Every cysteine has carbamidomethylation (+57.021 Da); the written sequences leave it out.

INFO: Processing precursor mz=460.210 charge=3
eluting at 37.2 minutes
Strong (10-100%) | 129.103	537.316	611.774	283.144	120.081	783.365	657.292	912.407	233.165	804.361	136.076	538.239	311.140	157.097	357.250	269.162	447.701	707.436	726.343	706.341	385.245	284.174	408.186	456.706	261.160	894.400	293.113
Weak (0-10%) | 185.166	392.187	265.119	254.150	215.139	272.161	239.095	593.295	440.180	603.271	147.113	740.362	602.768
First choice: GVFYEGPETDHK
Assignment confidence: probable, 90%
PTMs: none
Share of listed intensity explained: 63%
From protein: Transmembrane emp24 domain-containing protein 6 (TMED6, Q8WW62)
Observed mass: 1377.608 Da
Order taken from the database: G1-V2, P7-D10
Interpreted peaks:
imm. F 120.08
a_2 129.10
imm. Y 136.08
y_1 147.11
b_2 157.10
int. YE-CO 265.12
int. FY-CO 283.14
y_2 284.17
int. YE 293.11
int. FY 311.14
y_7^2 392.19
y_10^3 408.19
int. FYE 440.18
y_8-H2O^2 447.70
y_8^2 456.71
y_9^2 538.24
y_10-H2O^2 602.77
y_10-H2O^2 M+1 603.27
y_10^2 611.77
y_6 726.34
y_7 783.37
y_8-H2O 894.40
y_8 912.41

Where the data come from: Sample source (organism): Homo sapiens. Spectra were acquired by HCD fragmentation.